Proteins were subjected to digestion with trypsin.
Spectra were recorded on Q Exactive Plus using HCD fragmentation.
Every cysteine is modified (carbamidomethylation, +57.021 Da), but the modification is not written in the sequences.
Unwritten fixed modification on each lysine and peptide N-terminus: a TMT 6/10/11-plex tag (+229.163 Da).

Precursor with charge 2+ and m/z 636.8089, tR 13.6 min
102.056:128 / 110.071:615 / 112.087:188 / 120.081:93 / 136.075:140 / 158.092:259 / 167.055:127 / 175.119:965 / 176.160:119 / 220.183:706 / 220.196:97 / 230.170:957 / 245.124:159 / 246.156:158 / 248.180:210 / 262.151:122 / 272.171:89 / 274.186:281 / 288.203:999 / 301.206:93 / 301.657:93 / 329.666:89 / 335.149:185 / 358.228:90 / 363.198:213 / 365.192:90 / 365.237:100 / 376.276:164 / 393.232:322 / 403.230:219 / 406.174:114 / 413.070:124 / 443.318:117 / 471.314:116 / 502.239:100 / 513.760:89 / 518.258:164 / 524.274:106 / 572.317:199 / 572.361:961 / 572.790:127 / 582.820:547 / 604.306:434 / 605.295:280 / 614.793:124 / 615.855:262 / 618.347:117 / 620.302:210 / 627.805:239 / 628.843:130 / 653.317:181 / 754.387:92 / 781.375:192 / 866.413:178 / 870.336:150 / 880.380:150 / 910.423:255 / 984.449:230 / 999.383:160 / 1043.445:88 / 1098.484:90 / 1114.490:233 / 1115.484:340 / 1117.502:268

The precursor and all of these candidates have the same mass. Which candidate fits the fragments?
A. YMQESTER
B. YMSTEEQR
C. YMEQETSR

YMEQETSR, choice C. Matched b and y ion counts: 6 for A, 5 for B and 10 for C.

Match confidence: 99%
Annotated peaks: 175.119 [y1], 230.170 [cleaved tag], 393.232 [b1], 158.092 [y1-NH3], 910.423 [b5], 627.805 [prec-H2O++], 363.198 [y3], 620.302 [y5], 781.375 [b4], 112.087 [imm R-NH3], 653.317 [b3], 245.124 [y2-NH3], 880.380 [y7], 136.075 [imm Y], 102.056 [imm E], 262.151 [y2], 524.274 [b2], 365.237 [a1]